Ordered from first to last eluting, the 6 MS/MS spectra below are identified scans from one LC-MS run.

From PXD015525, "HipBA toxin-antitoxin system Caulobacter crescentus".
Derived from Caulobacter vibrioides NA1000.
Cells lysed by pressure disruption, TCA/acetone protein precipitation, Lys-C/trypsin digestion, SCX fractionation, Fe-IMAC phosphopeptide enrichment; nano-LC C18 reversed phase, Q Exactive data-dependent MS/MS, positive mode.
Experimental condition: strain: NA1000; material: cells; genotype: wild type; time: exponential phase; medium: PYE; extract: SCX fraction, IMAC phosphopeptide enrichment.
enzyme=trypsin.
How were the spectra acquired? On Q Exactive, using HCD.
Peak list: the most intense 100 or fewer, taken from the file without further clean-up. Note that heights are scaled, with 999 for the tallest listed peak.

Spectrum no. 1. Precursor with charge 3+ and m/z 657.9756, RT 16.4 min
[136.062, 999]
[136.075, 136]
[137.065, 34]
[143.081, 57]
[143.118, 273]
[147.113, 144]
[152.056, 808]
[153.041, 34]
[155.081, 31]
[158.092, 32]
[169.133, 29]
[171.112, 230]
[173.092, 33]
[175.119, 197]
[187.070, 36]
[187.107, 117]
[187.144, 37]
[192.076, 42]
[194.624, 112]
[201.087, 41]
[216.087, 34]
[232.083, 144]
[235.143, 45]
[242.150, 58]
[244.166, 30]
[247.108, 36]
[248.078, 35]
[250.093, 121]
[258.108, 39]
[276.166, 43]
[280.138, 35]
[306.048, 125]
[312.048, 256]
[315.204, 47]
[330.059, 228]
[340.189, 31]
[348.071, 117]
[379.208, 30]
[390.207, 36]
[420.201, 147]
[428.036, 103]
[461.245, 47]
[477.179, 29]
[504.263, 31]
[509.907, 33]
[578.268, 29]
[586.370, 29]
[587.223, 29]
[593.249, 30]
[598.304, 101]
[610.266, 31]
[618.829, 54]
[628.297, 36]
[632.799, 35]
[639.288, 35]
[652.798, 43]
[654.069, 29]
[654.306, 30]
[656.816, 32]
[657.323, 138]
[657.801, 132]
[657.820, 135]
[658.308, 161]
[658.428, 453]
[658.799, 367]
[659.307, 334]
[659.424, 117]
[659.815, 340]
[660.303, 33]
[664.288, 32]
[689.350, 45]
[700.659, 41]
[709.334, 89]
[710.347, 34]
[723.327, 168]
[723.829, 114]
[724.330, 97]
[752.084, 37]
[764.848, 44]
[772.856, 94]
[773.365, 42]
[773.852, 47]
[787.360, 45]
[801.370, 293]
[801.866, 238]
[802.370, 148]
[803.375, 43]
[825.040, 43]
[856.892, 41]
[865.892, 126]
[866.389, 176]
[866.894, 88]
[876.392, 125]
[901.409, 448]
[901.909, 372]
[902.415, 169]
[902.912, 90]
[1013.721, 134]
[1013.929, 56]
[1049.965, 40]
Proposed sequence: AVAEGVEPVGRQDEDGMGR (prob. 0.90)
Explained intensity: 32%
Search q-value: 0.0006
Stretches of unproven order: A1-V2, E7-D15, G16-G18
Peaks accounted for:
ion	m/z
a2+	143.118
y1-NH3+	158.092
b2+	171.112
y1+	175.119
b3+	242.150
int(AEG)	258.108
y4+	420.201
b14-H2O++	710.347
y13++	723.327
y13++ isotope	723.829
y13++ 2nd isotope	724.330
y14++	772.856
y15++	801.370
y15++ isotope	801.866
y15++ 2nd isotope	802.370
y16-H2O++	856.892
y16++	865.892
y16++ isotope	866.389
y16++ 2nd isotope	866.894
y17++	901.409
y17++ isotope	901.909
y17++ 2nd isotope	902.415
y17++ 3rd isotope	902.912

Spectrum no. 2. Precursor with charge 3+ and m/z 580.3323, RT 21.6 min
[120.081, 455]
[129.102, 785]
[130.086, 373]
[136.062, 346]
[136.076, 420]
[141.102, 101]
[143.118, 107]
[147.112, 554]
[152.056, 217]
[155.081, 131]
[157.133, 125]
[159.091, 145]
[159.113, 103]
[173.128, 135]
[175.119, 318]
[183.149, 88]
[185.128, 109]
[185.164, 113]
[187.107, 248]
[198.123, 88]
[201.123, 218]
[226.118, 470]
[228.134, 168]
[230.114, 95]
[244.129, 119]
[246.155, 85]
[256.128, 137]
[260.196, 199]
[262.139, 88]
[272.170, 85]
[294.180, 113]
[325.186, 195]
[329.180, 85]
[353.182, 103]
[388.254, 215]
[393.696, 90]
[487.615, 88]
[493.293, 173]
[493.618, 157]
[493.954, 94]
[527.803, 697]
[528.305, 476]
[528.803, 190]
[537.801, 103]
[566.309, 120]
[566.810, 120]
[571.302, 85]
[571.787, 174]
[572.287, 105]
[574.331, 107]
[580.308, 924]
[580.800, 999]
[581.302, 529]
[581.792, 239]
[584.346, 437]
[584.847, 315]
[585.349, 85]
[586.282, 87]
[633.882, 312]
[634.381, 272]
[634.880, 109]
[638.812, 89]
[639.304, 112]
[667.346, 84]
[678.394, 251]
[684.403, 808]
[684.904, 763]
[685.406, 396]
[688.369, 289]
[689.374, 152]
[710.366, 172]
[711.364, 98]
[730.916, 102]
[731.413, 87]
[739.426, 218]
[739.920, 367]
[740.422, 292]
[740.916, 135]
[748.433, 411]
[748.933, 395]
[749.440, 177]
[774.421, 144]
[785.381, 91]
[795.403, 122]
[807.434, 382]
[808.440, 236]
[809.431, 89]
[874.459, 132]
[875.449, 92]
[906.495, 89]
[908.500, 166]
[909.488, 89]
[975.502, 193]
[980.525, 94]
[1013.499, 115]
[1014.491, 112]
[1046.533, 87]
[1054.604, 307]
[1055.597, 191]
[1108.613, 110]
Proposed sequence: GSVQTVIPLRGGADGALK (prob. 0.99)
Explained intensity: 46%
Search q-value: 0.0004
Stretches of unproven order: G1-V3, P8-R10, G11-D14, G15-A16
Peaks accounted for:
ion	m/z
y1-H2O+	129.102
y1-NH3+	130.086
y1+	147.112
b3-H2O+	226.118
b3+	244.129
y2+	260.196
int(VQT)	329.180
y4+	388.254
y11++	527.803
y11++ isotope	528.305
y11++ 2nd isotope	528.803
parent-H2O+++	574.331
y12++	584.346
y12++ isotope	584.847
y12++ 2nd isotope	585.349
y13++	633.882
y13++ isotope	634.381
y13++ 2nd isotope	634.880
y14++	684.403
y14++ isotope	684.904
y14++ 2nd isotope	685.406
y8+	688.369
y8+ isotope	689.374
y15-H2O++	739.426
y15-NH3++	739.920
y15-NH3++ isotope	740.422
y15++	748.433
y15++ isotope	748.933
y15++ 2nd isotope	749.440
y11+	1054.604

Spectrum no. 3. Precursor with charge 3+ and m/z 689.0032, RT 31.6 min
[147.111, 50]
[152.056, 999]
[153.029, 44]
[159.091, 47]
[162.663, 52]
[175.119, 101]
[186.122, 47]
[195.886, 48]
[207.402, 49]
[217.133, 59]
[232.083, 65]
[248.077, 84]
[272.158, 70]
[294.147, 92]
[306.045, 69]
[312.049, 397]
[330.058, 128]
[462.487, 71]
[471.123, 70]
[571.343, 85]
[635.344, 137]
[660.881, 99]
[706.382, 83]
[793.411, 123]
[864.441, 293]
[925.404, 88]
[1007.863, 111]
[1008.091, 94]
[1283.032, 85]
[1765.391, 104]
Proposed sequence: FGQGFGTTEYLASALIDM[+15.9949]K (prob. 0.90)
Explained intensity: 27%
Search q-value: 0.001
Stretches of unproven order: F1-E9, Y10-L11, L15-D17
Peaks accounted for:
ion	m/z
y1+	147.111
int(LAS)	272.158
y2+	294.147
y5-CH4SO+	571.343
y5+	635.344
y6+	706.382
y7+	793.411
y8+	864.441
b9+	925.404

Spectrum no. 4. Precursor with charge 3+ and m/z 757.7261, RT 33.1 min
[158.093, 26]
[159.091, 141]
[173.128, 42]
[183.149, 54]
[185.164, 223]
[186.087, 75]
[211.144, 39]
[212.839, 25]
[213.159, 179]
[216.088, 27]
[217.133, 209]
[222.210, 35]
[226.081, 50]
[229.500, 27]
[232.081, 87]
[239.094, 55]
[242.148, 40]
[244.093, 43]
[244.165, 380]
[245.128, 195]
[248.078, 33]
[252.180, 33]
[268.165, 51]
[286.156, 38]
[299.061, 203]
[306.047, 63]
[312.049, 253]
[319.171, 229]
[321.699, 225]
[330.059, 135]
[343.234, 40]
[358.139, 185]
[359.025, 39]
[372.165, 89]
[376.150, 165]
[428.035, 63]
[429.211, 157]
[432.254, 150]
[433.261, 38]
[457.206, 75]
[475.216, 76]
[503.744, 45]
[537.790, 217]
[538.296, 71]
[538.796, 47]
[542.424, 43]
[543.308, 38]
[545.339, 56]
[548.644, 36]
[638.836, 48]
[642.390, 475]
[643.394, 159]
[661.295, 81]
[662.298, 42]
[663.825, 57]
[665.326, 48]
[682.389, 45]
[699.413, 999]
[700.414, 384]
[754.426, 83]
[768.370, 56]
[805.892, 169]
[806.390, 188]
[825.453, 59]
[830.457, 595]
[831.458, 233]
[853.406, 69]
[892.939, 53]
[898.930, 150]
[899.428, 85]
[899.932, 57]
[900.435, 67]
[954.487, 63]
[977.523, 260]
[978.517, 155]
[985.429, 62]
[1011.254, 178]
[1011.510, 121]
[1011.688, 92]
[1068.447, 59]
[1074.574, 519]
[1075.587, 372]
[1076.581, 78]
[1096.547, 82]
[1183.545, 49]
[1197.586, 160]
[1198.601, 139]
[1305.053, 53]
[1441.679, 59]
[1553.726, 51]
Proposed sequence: LVIGAWNAENEPFMGPLISGR (prob. 0.99)
Explained intensity: 59%
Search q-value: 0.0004
Stretches of unproven order: L1-V2, I3-N7, E9-E11, S19-R21
Peaks accounted for:
ion	m/z
y1-NH3+	158.093
immonium W	159.091
int(PL-CO)	183.149
a2+	185.164
int(NA)	186.087
int(PL)	211.144
b2+	213.159
int(PF-CO)	217.133
int(EN-H2O)	226.081
int(IGA)	242.148
int(EN)	244.093
int(PF)	245.128
int(GPL)	268.165
y3+	319.171
y6++	321.699
int(AWN)	372.165
y4+	432.254
y4+ isotope	433.261
y10++	537.790
y10++ isotope	538.296
y10++ 2nd isotope	538.796
y5+	545.339
y6+	642.390
y6+ isotope	643.394
y7-NH3+	682.389
y7+	699.413
y7+ isotope	700.414
b7+	754.426
b8+	825.453
y8+	830.457
y8+ isotope	831.458
y9+	977.523
y10+	1074.574
y10+ isotope	1075.587
y10+ 2nd isotope	1076.581
b11+	1197.586

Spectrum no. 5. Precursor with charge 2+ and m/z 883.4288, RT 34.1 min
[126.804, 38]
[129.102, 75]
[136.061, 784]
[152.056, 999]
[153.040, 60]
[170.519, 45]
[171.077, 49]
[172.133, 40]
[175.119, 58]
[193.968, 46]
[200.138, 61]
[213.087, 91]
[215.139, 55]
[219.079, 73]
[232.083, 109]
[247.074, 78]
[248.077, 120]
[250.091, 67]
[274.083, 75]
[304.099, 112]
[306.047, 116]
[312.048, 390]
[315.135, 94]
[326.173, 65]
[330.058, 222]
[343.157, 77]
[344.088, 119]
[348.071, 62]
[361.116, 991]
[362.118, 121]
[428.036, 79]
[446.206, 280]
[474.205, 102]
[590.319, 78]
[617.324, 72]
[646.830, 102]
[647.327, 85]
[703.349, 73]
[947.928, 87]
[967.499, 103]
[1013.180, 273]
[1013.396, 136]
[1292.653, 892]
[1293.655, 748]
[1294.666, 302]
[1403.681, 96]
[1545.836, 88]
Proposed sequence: DMGGIPDIMFVIDTNK (prob. 0.90)
Explained intensity: 48%
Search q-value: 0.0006
Stretches of unproven order: D1-M2, P6-I8, M9-V11, I12-K16
Peaks accounted for:
ion	m/z
y1-H2O+	129.102
a2+	219.079
b2+	247.074
b3+	304.099
int(IPD)	326.173
b4+	361.116
b4+ isotope	362.118
a5+	446.206
b5+	474.205
y5+	590.319
y11++	646.830
y11++ isotope	647.327
int(PDIMFV)	703.349
y8+	967.499
y11+	1292.653
y11+ isotope	1293.655
y11+ 2nd isotope	1294.666

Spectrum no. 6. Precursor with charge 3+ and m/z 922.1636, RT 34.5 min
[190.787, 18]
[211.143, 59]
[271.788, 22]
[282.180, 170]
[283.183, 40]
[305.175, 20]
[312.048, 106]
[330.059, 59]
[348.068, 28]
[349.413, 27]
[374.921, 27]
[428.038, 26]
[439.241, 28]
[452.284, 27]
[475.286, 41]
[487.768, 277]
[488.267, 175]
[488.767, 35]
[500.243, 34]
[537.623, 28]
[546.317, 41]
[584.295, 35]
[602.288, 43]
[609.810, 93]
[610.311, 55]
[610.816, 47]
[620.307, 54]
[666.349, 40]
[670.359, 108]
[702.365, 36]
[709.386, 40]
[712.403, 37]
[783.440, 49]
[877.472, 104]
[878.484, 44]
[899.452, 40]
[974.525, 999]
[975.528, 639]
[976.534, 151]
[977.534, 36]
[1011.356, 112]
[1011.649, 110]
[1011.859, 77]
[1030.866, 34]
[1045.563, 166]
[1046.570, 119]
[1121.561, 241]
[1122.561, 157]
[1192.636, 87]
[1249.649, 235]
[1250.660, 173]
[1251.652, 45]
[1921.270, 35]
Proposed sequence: VTSGGFAPSLGFPIAIGFAPPAYAAVGTK (prob. 0.90)
Explained intensity: 76%
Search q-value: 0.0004
Stretches of unproven order: V1-A7, P8-F12, P13-I16, P21-A22, A25-K29
Peaks accounted for:
ion	m/z
int(PI)	211.143
int(PIA)	282.180
int(PIA) isotope	283.183
y9++	439.241
int(PIAIG)	452.284
y5+	475.286
y10++	487.768
y10++ isotope	488.267
y10++ 2nd isotope	488.767
y6+	546.317
b7-H2O+	602.288
b7+	620.307
y7+	709.386
y9+	877.472
b10-H2O+	899.452
y10+	974.525
y10+ isotope	975.528
y10+ 2nd isotope	976.534
y10+ 3rd isotope	977.534
y11+	1045.563
y11+ isotope	1046.570
b12+	1121.561
b12+ isotope	1122.561
y12+	1192.636
y13+	1249.649
y13+ isotope	1250.660